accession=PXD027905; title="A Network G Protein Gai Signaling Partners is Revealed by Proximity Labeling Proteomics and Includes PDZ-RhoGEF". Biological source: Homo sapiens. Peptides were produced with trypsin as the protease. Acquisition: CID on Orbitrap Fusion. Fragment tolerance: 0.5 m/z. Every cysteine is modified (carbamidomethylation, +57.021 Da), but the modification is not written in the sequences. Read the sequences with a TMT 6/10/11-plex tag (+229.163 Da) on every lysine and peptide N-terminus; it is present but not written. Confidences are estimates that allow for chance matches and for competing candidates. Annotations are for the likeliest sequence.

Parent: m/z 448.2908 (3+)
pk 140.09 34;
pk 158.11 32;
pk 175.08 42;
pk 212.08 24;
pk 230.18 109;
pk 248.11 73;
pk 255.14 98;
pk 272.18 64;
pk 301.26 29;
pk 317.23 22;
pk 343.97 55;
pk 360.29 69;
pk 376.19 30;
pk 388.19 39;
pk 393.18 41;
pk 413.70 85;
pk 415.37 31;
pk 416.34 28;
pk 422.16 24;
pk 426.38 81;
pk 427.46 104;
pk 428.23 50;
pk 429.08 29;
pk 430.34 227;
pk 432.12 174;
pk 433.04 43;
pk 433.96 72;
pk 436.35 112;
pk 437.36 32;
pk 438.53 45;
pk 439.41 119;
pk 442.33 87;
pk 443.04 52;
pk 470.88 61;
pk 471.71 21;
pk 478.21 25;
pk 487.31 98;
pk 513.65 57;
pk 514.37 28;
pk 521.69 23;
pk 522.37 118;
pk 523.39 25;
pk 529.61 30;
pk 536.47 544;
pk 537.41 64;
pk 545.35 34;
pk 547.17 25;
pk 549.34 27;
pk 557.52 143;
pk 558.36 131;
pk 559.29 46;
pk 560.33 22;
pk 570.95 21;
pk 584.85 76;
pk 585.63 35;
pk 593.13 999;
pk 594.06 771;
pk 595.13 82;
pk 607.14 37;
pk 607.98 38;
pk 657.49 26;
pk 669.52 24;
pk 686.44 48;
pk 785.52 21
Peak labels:
175.08  y1
272.18  y2
686.44  y4
785.52  y5
317.23  b1
388.19  b2
487.31  b3
657.49  b5
536.47  b7++
255.14  y2-NH3
360.29  a2
442.33  precursor-H2O+++
ID: SAVAVGKPR
Match probability: 0.99
Modified residues: only the fixed ones; Chemical formula: C54[13C]8H109N15[15N]2O15; Intensity explained: 20%; Backbone bonds with an ion: 7 of 8; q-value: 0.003; Source protein: Serine/threonine-protein phosphatase PGAM5, mitochondrial (PGAM5, Q96HS1); Protein positions: 24-32; Species: Homo sapiens; Measured neutral mass: 1341.851 Da; Cleavage: one end was not made by the enzyme; Order not shown by the fragments: G6-K7